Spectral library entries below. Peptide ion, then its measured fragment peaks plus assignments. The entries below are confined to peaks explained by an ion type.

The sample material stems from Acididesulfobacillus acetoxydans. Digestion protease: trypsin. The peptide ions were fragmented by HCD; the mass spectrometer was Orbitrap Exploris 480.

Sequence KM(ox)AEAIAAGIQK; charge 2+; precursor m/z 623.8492
	101.072, 0.151 <imm. Q>
	129.103, 0.921 <y(1)-H2O>
	130.088, 0.148 <y(1)-NH3>
	147.114, 0.354 <y(1)>
	212.140, 0.201 <b(2)-CH4SO>
	242.152, 0.136 <internal-AGI>
	257.163, 0.262 <y(2)-H2O>
	258.146, 0.345 <y(2)-NH3>
	275.173, 0.315 <y(2)>
	445.281, 0.184 <y(4)>
	516.317, 0.200 <y(5)>
	587.354, 0.295 <y(6)>
	591.849, 1.000 <precursor-CH4SO 2+>
	700.438, 0.190 <y(7)>
	771.478, 0.273 <y(8)>
	859.436, 0.338 <b(9)>
	900.519, 0.191 <y(9)>
	908.530, 0.153 <b(10)-CH4SO>
	971.557, 0.564 <y(10)>
	1054.596, 0.243 <y(11)-CH4SO>
Match confidence: 99%

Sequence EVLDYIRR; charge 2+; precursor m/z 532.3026
	175.120, 0.538 <y(1)>
	201.124, 0.640 <a(2)>
	229.119, 0.380 <b(2)>
	304.189, 0.945 <y(4) 2+>
	361.702, 0.115 <y(5) 2+>
	418.246, 0.264 <y(6) 2+>
	467.780, 0.403 <y(7) 2+>
	523.297, 1.000 <precursor-H2O 2+>
	590.347, 0.265 <y(4)-NH3>
	607.373, 0.132 <y(4)>
	705.372, 0.328 <y(5)-NH3>
	722.396, 0.160 <y(5)>
	817.481, 0.213 <y(6)-H2O>
	835.485, 0.168 <y(6)>
	889.486, 0.233 <b(7)>
Match confidence: 99%